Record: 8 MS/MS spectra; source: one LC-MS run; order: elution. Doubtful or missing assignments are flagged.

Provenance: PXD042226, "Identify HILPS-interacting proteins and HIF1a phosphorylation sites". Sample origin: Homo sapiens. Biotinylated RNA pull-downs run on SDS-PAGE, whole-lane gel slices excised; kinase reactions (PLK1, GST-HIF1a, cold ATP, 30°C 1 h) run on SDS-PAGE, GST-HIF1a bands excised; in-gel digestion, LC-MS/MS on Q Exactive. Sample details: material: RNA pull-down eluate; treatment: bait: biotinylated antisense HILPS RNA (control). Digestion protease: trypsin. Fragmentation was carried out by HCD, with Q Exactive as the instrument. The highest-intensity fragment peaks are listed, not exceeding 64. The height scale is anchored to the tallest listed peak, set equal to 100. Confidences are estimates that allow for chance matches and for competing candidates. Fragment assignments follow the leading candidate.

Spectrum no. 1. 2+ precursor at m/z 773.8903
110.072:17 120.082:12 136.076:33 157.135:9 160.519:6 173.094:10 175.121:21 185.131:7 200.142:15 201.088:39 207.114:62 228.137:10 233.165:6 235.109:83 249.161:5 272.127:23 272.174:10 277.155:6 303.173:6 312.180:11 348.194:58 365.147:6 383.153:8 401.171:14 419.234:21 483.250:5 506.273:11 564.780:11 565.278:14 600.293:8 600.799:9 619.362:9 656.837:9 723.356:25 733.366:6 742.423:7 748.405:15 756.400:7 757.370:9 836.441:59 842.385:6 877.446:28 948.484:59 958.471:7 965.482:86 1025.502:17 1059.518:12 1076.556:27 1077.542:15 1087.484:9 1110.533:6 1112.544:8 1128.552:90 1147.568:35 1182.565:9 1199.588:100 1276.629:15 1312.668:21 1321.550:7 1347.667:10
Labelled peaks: 110.072 imm. H, 136.076 imm. Y, 157.135 internal-IA-CO, 175.121 y1, 185.131 internal-IA, 200.142 internal-VQ-CO, 207.114 a2, 228.137 internal-VQ, 235.109 b2, 249.161 internal-YI-CO, 277.155 internal-YI, 312.180 y2, 348.194 b3, 419.234 b4, 483.250 y8 2+, 564.780 y9 2+, 565.278 y9 2+ isotope, 600.293 y10 2+, 600.799 y10 2+ isotope, 656.837 y11 2+, 723.356 y6, 836.441 y7, 965.482 y8, 1110.533 y9-H2O, 1128.552 y9, 1182.565 y10-NH3, 1199.588 y10, 1312.668 y11
ID: AYIAYELN[Ammonia-loss]SVQHR
Reliability: 0.35
Other possibilities: AYIAYELNSVQ[Ammonia-loss]HR 0.35; something unlisted 0.30
The site of the modification is ambiguous.

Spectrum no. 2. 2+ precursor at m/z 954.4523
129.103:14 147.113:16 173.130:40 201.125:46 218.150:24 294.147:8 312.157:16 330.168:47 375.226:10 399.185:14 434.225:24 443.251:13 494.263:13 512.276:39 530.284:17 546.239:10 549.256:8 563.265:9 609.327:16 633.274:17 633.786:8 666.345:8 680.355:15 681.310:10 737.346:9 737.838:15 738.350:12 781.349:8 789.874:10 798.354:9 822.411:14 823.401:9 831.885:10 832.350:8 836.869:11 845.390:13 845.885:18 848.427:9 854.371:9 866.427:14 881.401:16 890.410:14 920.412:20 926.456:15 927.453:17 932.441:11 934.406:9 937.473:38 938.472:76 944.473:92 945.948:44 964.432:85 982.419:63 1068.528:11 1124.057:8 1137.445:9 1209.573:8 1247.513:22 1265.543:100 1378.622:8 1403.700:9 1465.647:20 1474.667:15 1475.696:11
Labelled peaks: 129.103 y1-H2O, 147.113 y1, 173.130 a2, 201.125 b2, 218.150 y2, 312.157 b3-H2O, 330.168 b3, 434.225 y4, 443.251 b4, 512.276 b5-H2O, 530.284 b5, 549.256 y5, 633.274 y12 2+, 681.310 y13-NH3 2+, 781.349 y15-NH3 2+, 789.874 y15 2+, 845.390 y16-H2O 2+, 845.885 y16-NH3 2+, 926.456 y9-H2O, 927.453 y9-NH3, 944.473 y9, 945.948 p-NH3 2+, 964.432 b9, 1247.513 y12-H2O, 1265.543 y12, 1378.622 y13, 1465.647 y14, 1474.667 b14
ID: TVELSIPADPANLDSEAK, carrying a calcium ion in place of two protons (+37.947 Da) at an undetermined site
Reliability: 0.90

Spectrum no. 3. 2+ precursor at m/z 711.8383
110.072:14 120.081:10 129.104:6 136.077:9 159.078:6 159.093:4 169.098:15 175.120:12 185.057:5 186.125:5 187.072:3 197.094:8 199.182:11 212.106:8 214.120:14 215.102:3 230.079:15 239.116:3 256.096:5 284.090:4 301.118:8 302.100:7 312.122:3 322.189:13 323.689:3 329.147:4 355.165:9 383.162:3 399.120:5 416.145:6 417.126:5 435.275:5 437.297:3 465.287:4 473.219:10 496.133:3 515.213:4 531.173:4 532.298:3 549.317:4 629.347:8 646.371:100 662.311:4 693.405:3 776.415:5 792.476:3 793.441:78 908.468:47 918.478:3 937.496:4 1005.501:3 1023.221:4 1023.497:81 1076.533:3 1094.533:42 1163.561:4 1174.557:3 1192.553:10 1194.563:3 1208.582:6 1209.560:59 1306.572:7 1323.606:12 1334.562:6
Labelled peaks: 120.081 imm. F, 159.078 internal-N[Deamidated]A-CO, 175.120 y1, 186.125 a2, 187.072 internal-N[Deamidated]A, 197.094 b2-NH3, 212.106 internal-PN, 214.120 b2, 230.079 internal-NN[Deamidated], 301.118 internal-NN[Deamidated]A, 302.100 internal-N[Deamidated]AD, 312.122 b3-NH3, 322.189 y2, 329.147 b3, 383.162 b4-NH3, 416.145 internal-NN[Deamidated]AD, 417.126 internal-N[Deamidated]ADD, 435.275 y3, 515.213 b5, 549.317 y4, 629.347 y5-NH3, 646.371 y5, 662.311 y11 2+, 776.415 y6-NH3, 793.441 y6, 908.468 y7, 1023.497 y8, 1094.533 y9, 1209.560 y10, 1306.572 y11-NH3, 1323.606 y11
ID: VNN[Deamidated]ADDFPNLFR
Reliability: 0.99
Modifications: deamidation on N3; Molecular formula: C63H91N17O21; Explained intensity: 77%; Residues the ladder does not order: none

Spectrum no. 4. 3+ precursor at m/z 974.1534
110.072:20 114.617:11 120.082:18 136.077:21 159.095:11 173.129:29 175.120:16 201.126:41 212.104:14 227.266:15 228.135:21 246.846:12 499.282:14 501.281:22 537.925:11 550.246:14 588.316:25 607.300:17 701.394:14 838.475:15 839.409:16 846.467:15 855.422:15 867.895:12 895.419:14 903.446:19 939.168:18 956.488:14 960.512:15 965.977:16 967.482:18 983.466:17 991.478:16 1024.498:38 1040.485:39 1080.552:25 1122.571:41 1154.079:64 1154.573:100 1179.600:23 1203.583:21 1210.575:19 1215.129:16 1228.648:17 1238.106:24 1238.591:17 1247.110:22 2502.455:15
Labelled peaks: 110.072 imm. H, 173.129 a2, 175.120 y1, 201.126 b2, 499.282 b5, 501.281 y4, 588.316 y5, 701.394 y6, 991.478 y17 2+, 1154.079 y20 2+, 1154.573 y20 2+ isotope, 1210.575 b22 2+, 1238.106 y22-H2O 2+, 1238.591 y22-NH3 2+, 1247.110 y22 2+
ID: SLVQAN[Deamidated]PEVAM[Oxidation]DSIIHMTQHISPTQR
Reliability: 0.50
Other possibilities: SLVQANPEVAMDSIIHM[Oxidation]TQ[Deamidated]HISPTQR 0.20; SLVQANPEVAM[Oxidation]DSIIHMTQ[Deamidated]HISPTQR 0.05; something unlisted 0.25
The site of the modification is ambiguous.

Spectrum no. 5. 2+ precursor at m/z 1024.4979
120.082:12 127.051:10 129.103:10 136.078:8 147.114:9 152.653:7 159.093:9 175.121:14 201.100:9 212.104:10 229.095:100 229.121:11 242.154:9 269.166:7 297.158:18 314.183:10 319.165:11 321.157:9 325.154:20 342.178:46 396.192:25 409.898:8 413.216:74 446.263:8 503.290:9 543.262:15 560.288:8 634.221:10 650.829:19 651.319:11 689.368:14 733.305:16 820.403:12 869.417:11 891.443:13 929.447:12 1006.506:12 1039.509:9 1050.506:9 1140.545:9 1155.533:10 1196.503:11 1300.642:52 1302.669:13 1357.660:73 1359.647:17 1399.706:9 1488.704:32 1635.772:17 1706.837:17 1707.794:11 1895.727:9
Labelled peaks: 120.082 imm. F, 129.103 y1-H2O, 147.114 y1, 159.093 imm. W, 201.100 a2, 229.095 b2, 314.183 a3, 319.165 y3, 325.154 b3-NH3, 342.178 b3, 396.192 b4-NH3, 413.216 b4, 503.290 y5, 543.262 b5-NH3, 560.288 b5, 650.829 y12 2+, 689.368 y6, 820.403 y7, 891.443 y8, 1300.642 y12, 1357.660 y13, 1359.647 b13, 1488.704 y14, 1635.772 y15, 1706.837 y16
ID: [Carbamidomethyl]-NGIAFMGPPSQAMWALGDK
Reliability: 0.35
Other possibilities: something unlisted 0.65

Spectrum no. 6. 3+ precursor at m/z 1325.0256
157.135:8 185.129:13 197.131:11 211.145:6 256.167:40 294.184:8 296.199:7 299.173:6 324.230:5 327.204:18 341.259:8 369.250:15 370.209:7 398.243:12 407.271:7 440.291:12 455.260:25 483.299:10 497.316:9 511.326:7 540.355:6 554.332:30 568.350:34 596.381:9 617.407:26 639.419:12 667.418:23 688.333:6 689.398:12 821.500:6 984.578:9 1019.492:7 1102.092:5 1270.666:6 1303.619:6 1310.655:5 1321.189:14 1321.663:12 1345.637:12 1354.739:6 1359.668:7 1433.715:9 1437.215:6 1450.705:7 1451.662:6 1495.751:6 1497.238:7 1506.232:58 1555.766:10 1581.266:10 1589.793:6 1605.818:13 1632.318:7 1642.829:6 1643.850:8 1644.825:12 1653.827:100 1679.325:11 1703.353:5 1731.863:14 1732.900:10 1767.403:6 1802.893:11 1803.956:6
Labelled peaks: 157.135 a2, 185.129 b2, 197.131 internal-VP, 211.145 internal-PI, 256.167 b3, 294.184 y2, 296.199 internal-VPV, 299.173 internal-AAGV, 324.230 internal-PII, 327.204 internal-AIAA, 341.259 a4, 369.250 b4, 407.271 y3, 440.291 b5, 511.326 b6, 540.355 a7, 568.350 b7, 617.407 y5, 639.419 a8, 667.418 b8, 821.500 y7, 1102.092 b23 2+, 1270.666 b26 2+, 1354.739 b15, 1497.238 y27-H2O 2+, 1506.232 y27 2+, 1555.766 y28 2+, 1644.825 y30-H2O 2+, 1653.827 y30 2+, 1703.353 y31 2+, 1731.863 y32 2+, 1767.403 y33 2+, 1802.893 y34 2+
ID: AIAIAAGVPVVPGTDAPITSLHEAHEFSNTYGFPIIFK with a sodium ion in place of a proton (+21.982 Da) (unlocalised)
Reliability: 0.40
Other possibilities: something unlisted 0.60

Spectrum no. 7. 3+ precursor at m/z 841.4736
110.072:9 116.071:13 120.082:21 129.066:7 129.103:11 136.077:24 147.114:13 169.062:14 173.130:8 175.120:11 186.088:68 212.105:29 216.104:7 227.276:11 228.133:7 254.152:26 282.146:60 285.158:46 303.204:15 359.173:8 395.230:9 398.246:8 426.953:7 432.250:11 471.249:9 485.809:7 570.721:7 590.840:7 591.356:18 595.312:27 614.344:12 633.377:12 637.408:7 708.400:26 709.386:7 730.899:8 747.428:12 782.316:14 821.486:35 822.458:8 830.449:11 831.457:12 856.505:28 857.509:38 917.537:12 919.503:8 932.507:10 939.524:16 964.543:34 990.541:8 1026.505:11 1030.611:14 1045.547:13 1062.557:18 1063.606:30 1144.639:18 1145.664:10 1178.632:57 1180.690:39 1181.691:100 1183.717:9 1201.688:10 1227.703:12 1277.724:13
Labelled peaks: 110.072 imm. H, 129.103 y1-H2O, 136.077 imm. Y, 147.114 y1, 169.062 b2-NH3, 186.088 b2, 285.158 b3, 303.204 y3, 398.246 b4, 432.250 y4, 471.249 internal-DVE[Methyl]L, 595.312 y5, 614.344 b12-H2O 2+, 633.377 internal-PAHTLL, 708.400 y6, 821.486 y7, 917.537 b9, 964.543 y8, 1030.611 b10, 1063.606 y9, 1144.639 b11, 1178.632 y10, 1227.703 b12-H2O, 1277.724 y11
ID: GQVLPAHTLLNTVDVE[Methyl]LIYEGVK
Reliability: 0.90
Modifications: methylation on E16; Molecular formula: C115H188N28O35; Explained intensity: 45%; Residues the ladder does not order: G1-Q2, P5-L9, G21-V22

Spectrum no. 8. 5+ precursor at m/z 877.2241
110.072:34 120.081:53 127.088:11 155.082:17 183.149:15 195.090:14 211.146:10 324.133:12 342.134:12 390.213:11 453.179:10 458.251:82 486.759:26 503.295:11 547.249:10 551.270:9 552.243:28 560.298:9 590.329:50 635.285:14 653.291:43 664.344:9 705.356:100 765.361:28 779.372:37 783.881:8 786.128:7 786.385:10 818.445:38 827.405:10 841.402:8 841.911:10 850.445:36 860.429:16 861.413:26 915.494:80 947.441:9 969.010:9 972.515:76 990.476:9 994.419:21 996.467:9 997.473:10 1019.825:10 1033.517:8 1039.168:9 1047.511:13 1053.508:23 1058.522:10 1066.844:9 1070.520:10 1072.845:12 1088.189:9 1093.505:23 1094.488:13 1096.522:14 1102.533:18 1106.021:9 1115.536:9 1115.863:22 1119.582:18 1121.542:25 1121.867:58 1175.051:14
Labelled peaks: -
ID: no peptide assigned